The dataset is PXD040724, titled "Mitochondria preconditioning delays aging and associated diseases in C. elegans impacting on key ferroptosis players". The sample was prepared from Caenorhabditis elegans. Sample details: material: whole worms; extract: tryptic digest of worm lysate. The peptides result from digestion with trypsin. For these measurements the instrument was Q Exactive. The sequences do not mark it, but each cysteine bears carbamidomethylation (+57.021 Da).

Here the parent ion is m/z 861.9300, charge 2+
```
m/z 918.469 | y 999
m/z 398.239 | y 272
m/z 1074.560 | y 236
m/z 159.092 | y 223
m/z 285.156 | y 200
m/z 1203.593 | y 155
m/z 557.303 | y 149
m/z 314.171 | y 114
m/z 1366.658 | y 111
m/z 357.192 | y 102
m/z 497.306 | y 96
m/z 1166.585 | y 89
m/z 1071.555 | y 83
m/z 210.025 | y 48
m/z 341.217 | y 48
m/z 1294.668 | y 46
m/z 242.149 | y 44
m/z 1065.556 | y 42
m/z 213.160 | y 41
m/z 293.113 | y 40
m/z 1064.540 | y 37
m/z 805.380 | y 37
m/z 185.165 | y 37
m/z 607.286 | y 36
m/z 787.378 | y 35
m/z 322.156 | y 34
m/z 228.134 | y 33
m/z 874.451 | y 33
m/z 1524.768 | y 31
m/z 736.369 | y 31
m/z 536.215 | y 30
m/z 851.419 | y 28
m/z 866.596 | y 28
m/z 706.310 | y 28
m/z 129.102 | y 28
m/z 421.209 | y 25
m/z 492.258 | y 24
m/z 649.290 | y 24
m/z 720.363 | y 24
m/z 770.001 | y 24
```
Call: GIWYEGVPTYPTPSR
Reliability: secure
Runners-up: none in contention
Modified residues: none; Chemical formula: C81H115N19O23; Calculated mass: 1721.8413 Da; Precursor mass error: +2.4 ppm; Share of listed intensity explained: 59%; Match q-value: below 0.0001; Source protein: Acetyl-coenzyme A synthetase (acs-19, Q18496); Location: 358-372; Species: Caenorhabditis elegans; Measured neutral mass: 1721.845 Da; Residues whose order the peaks leave open: G1-W3, P8-T9, P11-R15
What each peak is:
```
m/z 918.469 | y 999 | ann y8
m/z 398.239 | y 272 | ann unknown
m/z 1074.560 | y 236 | ann y10
m/z 159.092 | y 223 | ann Imm-W
m/z 285.156 | y 200 | ann unknown
m/z 1203.593 | y 155 | ann y11
m/z 557.303 | y 149 | ann y5
m/z 314.171 | y 114 | ann unknown
m/z 1366.658 | y 111 | ann y12
m/z 357.192 | y 102 | ann b3
m/z 497.306 | y 96 | ann unknown
m/z 1166.585 | y 89 | ann unknown
m/z 1071.555 | y 83 | ann unknown
m/z 210.025 | y 48 | ann unknown
m/z 341.217 | y 48 | ann unknown
m/z 1294.668 | y 46 | ann unknown
m/z 242.149 | y 44 | ann unknown
m/z 1065.556 | y 42 | ann unknown
m/z 213.160 | y 41 | ann unknown
m/z 293.113 | y 40 | ann internal YE
m/z 1064.540 | y 37 | ann unknown
m/z 805.380 | y 37 | ann b7
m/z 185.165 | y 37 | ann unknown
m/z 607.286 | y 36 | ann unknown
m/z 787.378 | y 35 | ann b7-H2O
m/z 322.156 | y 34 | ann unknown
m/z 228.134 | y 33 | ann unknown
m/z 874.451 | y 33 | ann unknown
m/z 1524.768 | y 31 | ann unknown
m/z 736.369 | y 31 | ann unknown
m/z 536.215 | y 30 | ann internal WYEG
m/z 851.419 | y 28 | ann unknown
m/z 866.596 | y 28 | ann unknown
m/z 706.310 | y 28 | ann b6
m/z 129.102 | y 28 | ann unknown
m/z 421.209 | y 25 | ann unknown
m/z 492.258 | y 24 | ann unknown
m/z 649.290 | y 24 | ann b5
m/z 720.363 | y 24 | ann y6
m/z 770.001 | y 24 | ann unknown
```